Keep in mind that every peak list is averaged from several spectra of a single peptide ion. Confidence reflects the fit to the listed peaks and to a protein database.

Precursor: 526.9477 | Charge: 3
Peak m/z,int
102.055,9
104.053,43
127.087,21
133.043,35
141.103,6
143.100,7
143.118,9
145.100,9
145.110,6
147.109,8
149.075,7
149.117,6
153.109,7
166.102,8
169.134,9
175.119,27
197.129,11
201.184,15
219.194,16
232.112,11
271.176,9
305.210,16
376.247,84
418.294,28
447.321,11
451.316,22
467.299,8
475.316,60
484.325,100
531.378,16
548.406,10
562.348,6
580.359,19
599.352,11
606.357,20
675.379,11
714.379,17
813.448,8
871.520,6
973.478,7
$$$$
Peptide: (+304.21)-AVMC(+57.02)VDDPVIR (99%)
Mods: an iTRAQ 8-plex tag on the N-terminus and carbamidomethylation on C4
Elemental formula: C60[13C]7H115N18[15N]O20S2
Cleavages seen: 8 of 10
Protein match: UDP-N-acetylmuramate--L-alanine ligase (murC, P17952)
Species: Escherichia coli
Peak assignments: y1+ at 175.119, y4+ at 484.325, y5+ at 599.352, y6+ at 714.379, y7+ at 813.448, y8+ at 973.478, b1+ at 376.247, b2+ at 475.316, b3+ at 606.357, y2-NH3+ at 271.176, y4-NH3+ at 467.299, a2+ at 447.321, int. PV-CO at 169.134, int. PV at 197.129, imm(M) at 104.053, imm(C(cam)) at 133.043, intact tag at 305.210

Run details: Taxonomy: Escherichia coli. Fragmentation | HCD.